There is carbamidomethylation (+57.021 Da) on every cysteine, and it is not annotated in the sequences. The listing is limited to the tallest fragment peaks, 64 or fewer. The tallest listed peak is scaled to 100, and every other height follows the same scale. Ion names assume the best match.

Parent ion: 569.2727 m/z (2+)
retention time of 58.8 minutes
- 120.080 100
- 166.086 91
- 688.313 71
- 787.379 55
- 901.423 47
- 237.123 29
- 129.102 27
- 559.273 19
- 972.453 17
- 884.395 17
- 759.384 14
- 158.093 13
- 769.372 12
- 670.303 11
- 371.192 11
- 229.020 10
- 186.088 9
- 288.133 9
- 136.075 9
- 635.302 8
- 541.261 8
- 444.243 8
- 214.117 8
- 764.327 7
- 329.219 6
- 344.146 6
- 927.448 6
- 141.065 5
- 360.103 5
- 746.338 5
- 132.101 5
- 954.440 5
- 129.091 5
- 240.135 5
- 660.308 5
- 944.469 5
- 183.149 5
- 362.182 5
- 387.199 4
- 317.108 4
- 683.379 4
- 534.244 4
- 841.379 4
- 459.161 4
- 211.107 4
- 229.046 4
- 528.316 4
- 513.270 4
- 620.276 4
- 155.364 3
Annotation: 120.08 immonium F | 158.09 NA-CO internal | 166.09 y1 | 186.09 NA internal | 214.12 VN internal | 237.12 y2 | 329.22 b3 | 344.15 LDD internal | 360.10 DDE internal | 444.24 b4 | 541.26 b5-H2O | 559.27 b5 | 670.30 b6-H2O | 688.31 b6 | 759.38 a7 | 769.37 b7-H2O | 787.38 b7 | 884.40 b8-NH3 | 901.42 b8 | 944.47 a9 | 954.44 b9-H2O | 972.45 b9
Top hit: KSLDDEVNAF
Chance of being right: 99%
Mods: none
Elemental formula: C49H76N12O19
Monoisotopic mass: 1136.5350 Da
Mass error: -3.6 ppm
Bonds covered: 7 of 9
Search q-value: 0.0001
Protein: Septin-6 (SEPTIN6, Q14141)
Position in protein: 387-396
Order not fixed by the main ion series: K1-L3

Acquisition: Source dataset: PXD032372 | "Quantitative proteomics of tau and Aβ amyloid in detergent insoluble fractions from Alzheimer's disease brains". Taxonomy: Homo sapiens. Conditions of this sample: material: frontal cortex; clinical group: Alzheimer's disease. Protein cleavage by Lys-N. Instrument used: Orbitrap Eclipse. Fragmentation used: HCD.